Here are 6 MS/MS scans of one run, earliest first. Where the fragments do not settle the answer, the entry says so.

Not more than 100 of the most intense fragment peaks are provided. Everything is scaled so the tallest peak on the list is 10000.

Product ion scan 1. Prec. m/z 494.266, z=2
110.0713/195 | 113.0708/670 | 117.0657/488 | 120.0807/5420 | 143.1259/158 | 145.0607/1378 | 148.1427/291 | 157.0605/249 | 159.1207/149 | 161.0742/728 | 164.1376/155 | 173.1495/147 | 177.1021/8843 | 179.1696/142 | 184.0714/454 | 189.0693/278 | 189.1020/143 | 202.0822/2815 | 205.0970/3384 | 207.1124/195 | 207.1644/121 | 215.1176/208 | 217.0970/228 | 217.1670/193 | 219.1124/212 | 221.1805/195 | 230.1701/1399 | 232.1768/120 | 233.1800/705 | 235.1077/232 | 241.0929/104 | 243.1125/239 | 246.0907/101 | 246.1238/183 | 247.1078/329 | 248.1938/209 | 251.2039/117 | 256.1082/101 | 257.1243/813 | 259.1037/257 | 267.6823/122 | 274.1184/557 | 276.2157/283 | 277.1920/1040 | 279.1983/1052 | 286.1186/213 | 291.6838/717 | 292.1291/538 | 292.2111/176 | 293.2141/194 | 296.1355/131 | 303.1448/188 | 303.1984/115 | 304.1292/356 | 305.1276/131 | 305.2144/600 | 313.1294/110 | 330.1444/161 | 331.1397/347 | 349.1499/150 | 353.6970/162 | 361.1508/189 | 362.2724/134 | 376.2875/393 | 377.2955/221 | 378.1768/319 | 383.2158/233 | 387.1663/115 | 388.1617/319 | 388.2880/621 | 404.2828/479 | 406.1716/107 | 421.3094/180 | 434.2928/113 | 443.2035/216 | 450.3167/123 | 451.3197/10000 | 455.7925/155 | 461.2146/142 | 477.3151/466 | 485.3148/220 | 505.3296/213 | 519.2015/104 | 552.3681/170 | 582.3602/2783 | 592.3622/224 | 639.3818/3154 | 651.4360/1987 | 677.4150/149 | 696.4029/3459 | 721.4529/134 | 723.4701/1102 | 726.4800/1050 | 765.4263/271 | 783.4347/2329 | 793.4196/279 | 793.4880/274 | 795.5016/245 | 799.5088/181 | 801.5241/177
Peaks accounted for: 451.32 -> y1 +K(+304.21), 582.36 -> y2 +M, 639.38 -> y3 +G, 696.40 -> y4 +G, 783.43 -> y5 +S, 205.10 -> b2 +GF, 292.13 -> b3 +S, 349.15 -> b4 +G, 406.17 -> b5 +G, 434.29 -> y1-NH3, 765.43 -> y5-H2O, 383.22 -> y5-H2O²⁺, 274.12 -> b3-H2O, 331.14 -> b4-H2O, 388.16 -> b5-H2O, 519.20 -> b6-H2O, 177.10 -> a2, 378.18 -> a5, 117.07 -> int SG-CO, 145.06 -> int SG, 161.07 -> int GM-CO, 184.07 -> int SGG-H2O, 189.07 -> int GM, 202.08 -> int SGG, 207.11 -> int FS-CO, 217.10 -> int FS-H2O, 235.11 -> int FS, 246.09 -> int GGM, 120.08 -> imm F, 305.21 -> intact tag
What it could be:
1) GFSGGMK(+304.21) (95%)
Neutral mass: 986.517 Da

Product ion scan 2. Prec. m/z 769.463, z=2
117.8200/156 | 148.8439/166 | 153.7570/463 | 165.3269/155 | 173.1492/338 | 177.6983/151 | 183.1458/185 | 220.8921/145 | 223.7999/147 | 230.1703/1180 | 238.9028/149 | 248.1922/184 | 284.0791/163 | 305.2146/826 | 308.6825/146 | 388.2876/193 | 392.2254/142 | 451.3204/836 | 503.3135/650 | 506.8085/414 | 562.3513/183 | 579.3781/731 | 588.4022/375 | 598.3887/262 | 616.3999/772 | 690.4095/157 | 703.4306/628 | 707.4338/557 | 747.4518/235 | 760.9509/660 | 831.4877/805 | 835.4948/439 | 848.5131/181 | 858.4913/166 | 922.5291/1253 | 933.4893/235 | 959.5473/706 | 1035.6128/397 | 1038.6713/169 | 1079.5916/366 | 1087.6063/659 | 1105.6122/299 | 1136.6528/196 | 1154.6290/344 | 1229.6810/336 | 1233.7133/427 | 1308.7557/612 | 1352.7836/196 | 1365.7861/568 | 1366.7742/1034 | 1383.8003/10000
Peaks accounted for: 451.32 -> y1 +K(+304.21), 579.38 -> y2 +Q, 707.43 -> y3 +Q, 835.49 -> y4 +Q, 922.53 -> y5 +S, 1035.61 -> y6 +L, 1136.65 -> y7 +T, 503.31 -> b2 +(+304.21)-PT, 616.40 -> b3 +L, 703.43 -> b4 +S, 831.49 -> b5 +Q, 959.55 -> b6 +Q, 1087.61 -> b7 +Q, 562.35 -> y2-NH3, 690.41 -> y3-NH3, 598.39 -> b3-H2O, 588.40 -> a3, 760.95 -> precursor-NH3²⁺, 305.21 -> intact tag
What it could be:
1) (+304.21)-PTLSQQQK(+304.21) (99%)
Neutral mass: 1536.911 Da

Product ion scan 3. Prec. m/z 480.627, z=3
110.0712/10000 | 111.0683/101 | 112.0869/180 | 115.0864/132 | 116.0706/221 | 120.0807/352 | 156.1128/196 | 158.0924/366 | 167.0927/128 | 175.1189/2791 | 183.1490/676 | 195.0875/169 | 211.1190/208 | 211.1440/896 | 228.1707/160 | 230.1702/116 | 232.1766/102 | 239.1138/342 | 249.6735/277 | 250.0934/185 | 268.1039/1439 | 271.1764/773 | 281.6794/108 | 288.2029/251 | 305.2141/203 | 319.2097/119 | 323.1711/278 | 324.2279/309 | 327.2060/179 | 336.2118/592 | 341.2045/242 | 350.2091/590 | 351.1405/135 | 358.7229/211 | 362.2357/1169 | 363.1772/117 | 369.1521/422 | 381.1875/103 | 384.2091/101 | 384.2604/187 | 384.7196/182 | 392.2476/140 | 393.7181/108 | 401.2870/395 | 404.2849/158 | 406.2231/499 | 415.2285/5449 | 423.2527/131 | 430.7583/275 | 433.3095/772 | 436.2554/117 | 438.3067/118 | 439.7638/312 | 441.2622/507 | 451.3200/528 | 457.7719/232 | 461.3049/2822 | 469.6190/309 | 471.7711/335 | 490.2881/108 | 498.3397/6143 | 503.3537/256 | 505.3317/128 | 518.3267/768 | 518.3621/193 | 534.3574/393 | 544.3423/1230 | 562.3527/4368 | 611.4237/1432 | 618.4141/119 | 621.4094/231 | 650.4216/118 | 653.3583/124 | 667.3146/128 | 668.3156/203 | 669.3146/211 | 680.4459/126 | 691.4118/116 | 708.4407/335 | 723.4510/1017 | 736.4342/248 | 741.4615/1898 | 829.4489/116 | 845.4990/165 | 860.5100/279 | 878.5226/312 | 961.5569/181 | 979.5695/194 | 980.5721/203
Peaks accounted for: none made
What it could be: unknown
Neutral mass: 1438.859 Da

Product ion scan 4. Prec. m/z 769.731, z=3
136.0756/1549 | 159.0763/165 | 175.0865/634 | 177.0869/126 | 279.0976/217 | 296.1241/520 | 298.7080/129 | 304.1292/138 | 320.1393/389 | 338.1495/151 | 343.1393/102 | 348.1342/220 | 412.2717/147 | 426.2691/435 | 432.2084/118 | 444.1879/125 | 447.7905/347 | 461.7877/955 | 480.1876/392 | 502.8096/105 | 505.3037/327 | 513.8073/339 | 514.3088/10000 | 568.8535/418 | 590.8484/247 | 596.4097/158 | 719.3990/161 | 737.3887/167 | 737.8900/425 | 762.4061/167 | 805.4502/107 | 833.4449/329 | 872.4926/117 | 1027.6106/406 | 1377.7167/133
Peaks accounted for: 1377.72 -> y13, 737.89 -> y14²⁺ +P, 762.41 -> b5, 833.44 -> b6 +A, 805.45 -> a6, 136.08 -> imm Y
What it could be:
1) (+304.21)-NTNAGAPPGTAYQ(+0.98)SPLSLSR (40%)
2) (+304.21)-AGSQGQAQGRVSSSADRQGR (10%)
3) something else (50%)
Neutral mass: 2306.171 Da

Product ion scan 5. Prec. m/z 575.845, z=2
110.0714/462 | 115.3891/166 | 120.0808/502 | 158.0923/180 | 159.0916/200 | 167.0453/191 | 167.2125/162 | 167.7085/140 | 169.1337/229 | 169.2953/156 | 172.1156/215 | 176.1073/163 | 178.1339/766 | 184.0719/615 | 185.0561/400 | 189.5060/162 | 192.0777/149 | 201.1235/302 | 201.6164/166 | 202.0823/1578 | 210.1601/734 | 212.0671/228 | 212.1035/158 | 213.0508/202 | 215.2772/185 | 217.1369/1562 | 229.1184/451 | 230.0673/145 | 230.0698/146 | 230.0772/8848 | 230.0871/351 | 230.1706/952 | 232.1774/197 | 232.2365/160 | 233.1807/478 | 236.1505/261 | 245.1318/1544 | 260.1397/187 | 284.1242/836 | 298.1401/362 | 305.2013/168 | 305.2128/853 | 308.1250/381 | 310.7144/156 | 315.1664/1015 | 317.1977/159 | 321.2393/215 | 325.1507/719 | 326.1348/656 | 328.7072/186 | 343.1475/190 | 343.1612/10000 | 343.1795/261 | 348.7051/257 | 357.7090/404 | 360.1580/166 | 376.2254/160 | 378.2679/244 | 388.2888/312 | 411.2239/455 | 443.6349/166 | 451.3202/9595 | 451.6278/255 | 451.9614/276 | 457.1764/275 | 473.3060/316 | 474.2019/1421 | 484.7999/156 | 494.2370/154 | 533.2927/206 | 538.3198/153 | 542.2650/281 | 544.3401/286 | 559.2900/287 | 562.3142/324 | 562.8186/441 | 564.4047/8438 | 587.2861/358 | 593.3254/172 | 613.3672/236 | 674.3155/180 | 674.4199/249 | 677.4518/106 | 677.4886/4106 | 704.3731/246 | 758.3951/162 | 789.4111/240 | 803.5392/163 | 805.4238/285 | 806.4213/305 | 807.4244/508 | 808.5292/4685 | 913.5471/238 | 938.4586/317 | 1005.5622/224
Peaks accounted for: 451.32 -> y1 +K(+304.21), 564.40 -> y2 +I, 677.49 -> y3 +L, 808.53 -> y4 +M, 230.08 -> b2 +ND, 343.16 -> b3 +I, 474.20 -> b4 +M, 587.29 -> b5 +L, 212.07 -> b2-H2O, 213.05 -> b2-NH3, 325.15 -> b3-H2O, 326.13 -> b3-NH3, 457.18 -> b4-NH3, 202.08 -> a2, 315.17 -> a3, 559.29 -> a5, 201.12 -> int DI-CO, 217.14 -> int IM-CO, 229.12 -> int DI, 245.13 -> int IM, 360.16 -> int DIM, 305.21 -> intact tag
What it could be:
1) NDIMLIK(+304.21) (95%)
Neutral mass: 1149.675 Da

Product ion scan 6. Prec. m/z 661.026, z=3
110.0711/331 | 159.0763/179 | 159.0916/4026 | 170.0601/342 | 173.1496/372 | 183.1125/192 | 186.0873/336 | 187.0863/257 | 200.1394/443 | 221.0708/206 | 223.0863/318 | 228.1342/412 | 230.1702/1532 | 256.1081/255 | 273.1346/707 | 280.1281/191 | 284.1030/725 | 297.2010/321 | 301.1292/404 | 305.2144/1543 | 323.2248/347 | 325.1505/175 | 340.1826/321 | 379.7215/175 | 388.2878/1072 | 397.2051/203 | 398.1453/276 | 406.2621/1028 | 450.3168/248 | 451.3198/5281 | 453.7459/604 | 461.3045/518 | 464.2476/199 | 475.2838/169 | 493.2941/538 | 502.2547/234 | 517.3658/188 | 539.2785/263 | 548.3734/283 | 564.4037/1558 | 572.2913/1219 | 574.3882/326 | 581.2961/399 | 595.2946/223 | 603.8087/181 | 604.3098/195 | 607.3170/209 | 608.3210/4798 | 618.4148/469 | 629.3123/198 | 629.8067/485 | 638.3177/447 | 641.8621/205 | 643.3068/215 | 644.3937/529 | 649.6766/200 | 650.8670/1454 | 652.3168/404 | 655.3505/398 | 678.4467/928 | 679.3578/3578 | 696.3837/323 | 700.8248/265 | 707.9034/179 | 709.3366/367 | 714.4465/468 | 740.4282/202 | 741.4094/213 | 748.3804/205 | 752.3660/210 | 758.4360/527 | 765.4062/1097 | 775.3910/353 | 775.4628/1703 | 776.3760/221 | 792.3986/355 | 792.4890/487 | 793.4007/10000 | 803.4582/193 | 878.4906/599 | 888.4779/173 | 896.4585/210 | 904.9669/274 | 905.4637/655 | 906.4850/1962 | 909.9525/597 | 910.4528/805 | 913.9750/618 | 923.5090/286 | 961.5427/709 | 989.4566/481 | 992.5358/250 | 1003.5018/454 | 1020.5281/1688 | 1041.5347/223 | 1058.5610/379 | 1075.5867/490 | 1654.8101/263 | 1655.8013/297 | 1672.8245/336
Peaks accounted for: 451.32 -> y1 +K(+304.21), 564.40 -> y2 +L, 678.45 -> y3 +N, 775.46 -> y4 +N(-17.03), 961.54 -> y5 +W, 1075.59 -> y6 +N, 406.26 -> b1 +(+304.21)-T, 493.29 -> b2 +S, 608.32 -> b3 +D, 679.36 -> b4 +A, 793.40 -> b5 +N, 906.49 -> b6 +I, 1020.53 -> b7 +N, 758.44 -> y4-NH3, 379.72 -> y4-NH3²⁺, 1058.56 -> y6-NH3, 475.28 -> b2-H2O, 775.39 -> b5-H2O, 776.38 -> b5-NH3, 888.48 -> b6-H2O, 1003.50 -> b7-NH3, 765.41 -> a5, 878.49 -> a6, 992.54 -> a7, 655.35 -> precursor-NH3³⁺, 186.09 -> int AN, 200.14 -> int NI-CO, 228.13 -> int NI, 256.11 -> int WN(-17.03)-CO, 273.13 -> int NW-CO, 284.10 -> int WN(-17.03), 301.13 -> int NW, 325.15 -> int N(-17.03)NL, 398.15 -> int NWN(-17.03), 159.09 -> imm W, 305.21 -> intact tag
What it could be:
1) (+304.21)-TSDANINWN(-17.03)NLK(+304.21) (65%)
2) (+304.21)-TSDANIN(-17.03)WNNLK(+304.21) (5%)
3) something else (30%)
Neutral mass: 1980.056 Da

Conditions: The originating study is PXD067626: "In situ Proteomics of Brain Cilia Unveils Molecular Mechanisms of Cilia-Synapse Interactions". Taxonomy: Mus musculus. Peptides were generated by digestion with trypsin. Peptides were fragmented with HCD.